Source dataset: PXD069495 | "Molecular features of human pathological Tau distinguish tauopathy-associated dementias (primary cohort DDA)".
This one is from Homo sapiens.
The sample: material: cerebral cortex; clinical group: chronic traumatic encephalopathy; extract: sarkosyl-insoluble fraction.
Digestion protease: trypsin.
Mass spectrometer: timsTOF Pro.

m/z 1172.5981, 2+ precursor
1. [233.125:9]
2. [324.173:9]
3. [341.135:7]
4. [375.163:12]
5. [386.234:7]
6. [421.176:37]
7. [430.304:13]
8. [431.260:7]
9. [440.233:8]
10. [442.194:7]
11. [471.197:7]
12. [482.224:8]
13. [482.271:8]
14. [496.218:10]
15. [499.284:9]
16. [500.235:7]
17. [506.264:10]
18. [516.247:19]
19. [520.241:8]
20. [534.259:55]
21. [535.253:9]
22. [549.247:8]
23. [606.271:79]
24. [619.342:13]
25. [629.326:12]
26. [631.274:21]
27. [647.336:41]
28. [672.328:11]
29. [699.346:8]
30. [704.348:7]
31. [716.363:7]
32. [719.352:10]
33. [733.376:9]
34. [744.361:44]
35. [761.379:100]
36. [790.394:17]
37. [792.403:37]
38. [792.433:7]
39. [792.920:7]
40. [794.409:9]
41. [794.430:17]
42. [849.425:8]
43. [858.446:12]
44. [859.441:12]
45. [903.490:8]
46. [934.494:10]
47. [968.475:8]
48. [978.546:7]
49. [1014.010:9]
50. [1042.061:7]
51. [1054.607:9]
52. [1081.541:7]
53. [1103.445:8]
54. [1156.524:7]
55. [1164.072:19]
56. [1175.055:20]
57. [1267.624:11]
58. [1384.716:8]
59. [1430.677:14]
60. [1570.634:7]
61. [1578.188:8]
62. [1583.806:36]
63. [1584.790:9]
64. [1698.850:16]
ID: N(+0.98)FSAIINPPQAC(+71.04)ILAIGASEDK (confidence 90%)
PTMs: deamidation on N1 and propionamide on C12
Chemical formula: C103H166N26O34S
Calculated monoisotopic mass: 2343.1780 Da
Precursor error: +1.5 ppm
Bond coverage: 10 of 21
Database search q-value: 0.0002
Protein: Dihydrolipoyllysine-residue acetyltransferase component of pyruvate dehydrogenase complex, mitochondrial (DLAT, P10515)
Location: 575-596
Precursor neutral mass: 2343.182 Da
Explained peaks: 421.176 -> b4, 471.197 -> int(PQAC(+71.04)), 506.264 -> a5, 516.247 -> b5-H2O, 534.259 -> b5, 549.247 -> y5, 606.271 -> y6, 619.342 -> a6, 629.326 -> b6-H2O, 647.336 -> b6, 719.352 -> y7, 744.361 -> b7-NH3, 761.379 -> b7, 790.394 -> y8, 792.403 -> y15 2+, 849.425 -> y16 2+, 858.446 -> b8, 859.441 -> b8 isotope, 903.490 -> y9, 1164.072 -> p-NH3 2+, 1583.806 -> y15